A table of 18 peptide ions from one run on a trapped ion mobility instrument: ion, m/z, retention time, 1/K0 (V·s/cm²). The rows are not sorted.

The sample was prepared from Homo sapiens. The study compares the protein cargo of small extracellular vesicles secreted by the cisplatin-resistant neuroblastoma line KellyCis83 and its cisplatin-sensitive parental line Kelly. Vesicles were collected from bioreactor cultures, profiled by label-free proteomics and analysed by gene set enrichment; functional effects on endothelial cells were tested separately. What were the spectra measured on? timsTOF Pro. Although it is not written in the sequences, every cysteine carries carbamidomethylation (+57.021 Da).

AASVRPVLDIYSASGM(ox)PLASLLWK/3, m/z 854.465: 52.8 min, 1/K0 0.964
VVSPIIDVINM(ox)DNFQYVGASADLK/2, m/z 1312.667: 52.4 min, 1/K0 1.378
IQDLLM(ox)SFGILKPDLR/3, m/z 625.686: 49.7 min, 1/K0 0.926
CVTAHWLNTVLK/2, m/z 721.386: 33.7 min, 1/K0 1.044
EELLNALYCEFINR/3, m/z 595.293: 56.1 min, 1/K0 0.863
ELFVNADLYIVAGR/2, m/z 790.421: 47.6 min, 1/K0 1.035
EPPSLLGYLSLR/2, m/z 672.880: 49.4 min, 1/K0 0.965
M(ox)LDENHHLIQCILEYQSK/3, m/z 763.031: 34.2 min, 1/K0 0.911
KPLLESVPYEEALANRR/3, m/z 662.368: 30.4 min, 1/K0 0.921
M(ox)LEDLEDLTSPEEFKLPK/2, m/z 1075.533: 43.4 min, 1/K0 1.211
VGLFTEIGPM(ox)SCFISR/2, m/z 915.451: 45.6 min, 1/K0 1.099
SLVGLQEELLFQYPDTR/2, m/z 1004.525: 50.5 min, 1/K0 1.155
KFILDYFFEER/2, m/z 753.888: 49.2 min, 1/K0 1.016
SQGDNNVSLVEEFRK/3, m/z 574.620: 26.0 min, 1/K0 0.828
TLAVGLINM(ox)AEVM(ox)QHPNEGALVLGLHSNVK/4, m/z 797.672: 40.1 min, 1/K0 1.035
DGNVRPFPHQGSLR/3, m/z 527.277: 14.8 min, 1/K0 0.820
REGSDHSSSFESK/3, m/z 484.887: 8.7 min, 1/K0 0.766
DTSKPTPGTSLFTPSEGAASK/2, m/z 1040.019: 25.1 min, 1/K0 1.138